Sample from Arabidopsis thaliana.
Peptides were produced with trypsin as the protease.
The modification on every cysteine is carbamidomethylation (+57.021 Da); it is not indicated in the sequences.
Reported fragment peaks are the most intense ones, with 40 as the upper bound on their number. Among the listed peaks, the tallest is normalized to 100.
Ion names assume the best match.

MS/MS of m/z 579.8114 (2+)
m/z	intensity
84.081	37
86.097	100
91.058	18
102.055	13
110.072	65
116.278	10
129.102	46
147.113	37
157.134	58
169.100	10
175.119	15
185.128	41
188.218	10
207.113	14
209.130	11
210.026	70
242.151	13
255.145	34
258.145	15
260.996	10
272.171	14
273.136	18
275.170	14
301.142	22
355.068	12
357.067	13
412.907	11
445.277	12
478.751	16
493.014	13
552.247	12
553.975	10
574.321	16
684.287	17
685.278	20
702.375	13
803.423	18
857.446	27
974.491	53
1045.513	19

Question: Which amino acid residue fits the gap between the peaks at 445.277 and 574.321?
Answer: The observed gap, 129.044, agrees with the residue mass of glutamate (E), 129.043.

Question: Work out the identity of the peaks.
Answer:
84.081	immonium K-NH3
86.097	immonium L/I
102.055	immonium E
129.102	y1-H2O
147.113	y1
157.134	a2
185.128	b2
242.151	b3
258.145	y2-NH3
275.170	y2
445.277	y4
478.751	y9-H2O++
574.321	y5
702.375	y6
803.423	y7
974.491	y9
1045.513	y10

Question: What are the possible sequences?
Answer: LAGNTQEGIQK
Chance of being right: 99%